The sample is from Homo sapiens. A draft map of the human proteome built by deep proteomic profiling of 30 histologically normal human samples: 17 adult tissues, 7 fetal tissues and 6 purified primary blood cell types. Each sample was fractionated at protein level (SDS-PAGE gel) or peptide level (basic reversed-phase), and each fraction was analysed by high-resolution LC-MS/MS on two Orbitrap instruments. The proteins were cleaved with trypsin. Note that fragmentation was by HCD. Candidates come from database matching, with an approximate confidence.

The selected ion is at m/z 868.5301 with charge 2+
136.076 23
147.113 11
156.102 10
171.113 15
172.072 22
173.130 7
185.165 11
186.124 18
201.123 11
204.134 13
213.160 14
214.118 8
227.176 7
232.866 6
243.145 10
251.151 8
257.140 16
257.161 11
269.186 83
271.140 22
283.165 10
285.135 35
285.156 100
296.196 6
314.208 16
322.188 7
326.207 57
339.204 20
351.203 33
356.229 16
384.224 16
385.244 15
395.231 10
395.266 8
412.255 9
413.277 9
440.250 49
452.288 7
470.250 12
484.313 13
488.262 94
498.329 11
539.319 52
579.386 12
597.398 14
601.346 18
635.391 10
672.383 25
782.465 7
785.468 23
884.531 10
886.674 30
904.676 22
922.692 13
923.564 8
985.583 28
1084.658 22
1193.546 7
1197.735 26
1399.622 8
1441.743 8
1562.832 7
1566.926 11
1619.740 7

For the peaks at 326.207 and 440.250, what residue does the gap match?
The observed gap, 114.043, agrees with the residue mass of asparagine (N), 114.043.

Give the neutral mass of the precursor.
Result 1735.046 Da; calc: (m/z − 1.00728) × 2.

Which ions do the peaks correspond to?
147.113	y1
204.134	y2
351.203	y3
488.262	y4
601.346	y5
672.383	y6
785.468	y7
884.531	y8
985.583	y9
1084.658	y10
1197.735	y11
156.102	b1
269.186	b2
326.207	b3
440.250	b4
539.319	b5
186.124	y2-H2O
470.250	y4-H2O
782.465	y15-NH3++
412.255	a4
171.113	LG internal
172.072	GN internal
173.130	VT-CO internal
185.165	VL-CO internal
201.123	VT internal
213.160	VL internal
214.118	NV internal
251.151	IH internal
257.140	HF-CO internal
271.140	GNV internal
285.135	HF internal
285.156	LGN internal
296.196	LVT-H2O internal
314.208	LVT internal
322.188	AIH internal
384.224	LGNV internal
385.244	TVLA internal
413.277	VLVT internal

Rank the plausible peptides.
(ac)-LLGNVLVTVLAIHFGK
Confidence: almost certain